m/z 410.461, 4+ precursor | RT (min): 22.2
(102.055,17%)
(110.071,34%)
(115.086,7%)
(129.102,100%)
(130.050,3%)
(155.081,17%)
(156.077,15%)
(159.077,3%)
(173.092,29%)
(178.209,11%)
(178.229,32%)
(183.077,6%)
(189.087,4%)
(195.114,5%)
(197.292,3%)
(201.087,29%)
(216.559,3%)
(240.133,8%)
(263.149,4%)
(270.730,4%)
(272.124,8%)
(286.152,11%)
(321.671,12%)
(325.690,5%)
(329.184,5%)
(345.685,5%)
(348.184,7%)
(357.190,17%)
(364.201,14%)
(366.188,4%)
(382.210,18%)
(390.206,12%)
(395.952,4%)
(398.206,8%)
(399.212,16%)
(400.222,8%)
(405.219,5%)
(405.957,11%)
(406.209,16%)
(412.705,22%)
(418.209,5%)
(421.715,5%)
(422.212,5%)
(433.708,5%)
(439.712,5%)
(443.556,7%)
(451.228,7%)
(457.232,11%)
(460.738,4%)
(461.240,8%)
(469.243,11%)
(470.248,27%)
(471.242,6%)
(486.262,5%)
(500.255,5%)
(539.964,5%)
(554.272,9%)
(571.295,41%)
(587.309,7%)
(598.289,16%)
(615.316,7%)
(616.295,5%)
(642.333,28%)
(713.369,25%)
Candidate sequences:
1) (pyro)-QAKASEKAEAATARSH (near certain, 99%)
Modified residues: cyclisation to pyroglutamate on the N-terminus | Calculated monoisotopic mass: 1637.8121 Da | Share of listed intensity explained: 65% | Species: Hordeum vulgare
Ions assigned: {"156.077": "y(1)", "399.212": "y(3)", "470.248": "y(4)", "571.295": "y(5)", "286.152": "y(5)^2", "642.333": "y(6)", "321.671": "y(6)^2", "713.369": "y(7)", "357.190": "y(7)^2", "421.715": "y(8)^2", "457.232": "y(9)^2", "443.556": "y(13)^3", "486.262": "y(14)^3", "183.077": "b(2)", "382.210": "b(4)", "469.243": "b(5)", "598.289": "b(6)", "554.272": "y(5)-NH3", "348.184": "y(7)-H2O^2", "412.705": "y(8)-H2O^2", "364.201": "b(4)-H2O", "451.228": "b(5)-H2O", "390.206": "b(8)-H2O^2", "155.081": "a(2)", "405.957": "precursor-H2O^4", "406.209": "precursor-NH3^4", "159.077": "internal AS", "173.092": "internal AT", "201.087": "internal AE", "272.124": "internal AEA", "329.184": "internal EKA", "400.222": "internal KAEA", "102.055": "immonium E", "110.071": "immonium H"}

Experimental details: The study covers Hordeum vulgare subsp. vulgare and Komagataella phaffii. The study characterises the cleavage specificity of recombinant barley endoprotease B, secreted by Komagataella phaffii, in four brewing matrices (raw barley, malt, wort and beer). Matrix extracts were incubated in triplicate with the enzyme or with water as a reference. Released peptides were analysed by peptidomics to derive cleavage motifs and gluten peptide hydrolysis. Barley, malt, wort and beer extracts buffer-exchanged (10 kDa), incubated with r-HvEPB or water (42 °C, 24 h), heat-inactivated; <10 kDa peptidome permeate collected, dried; LC-MS/MS on Orbitrap Fusion Lumos. Note that the peptides were measured with no protease digestion. Instrument = Orbitrap Fusion Lumos; fragmentation = HCD.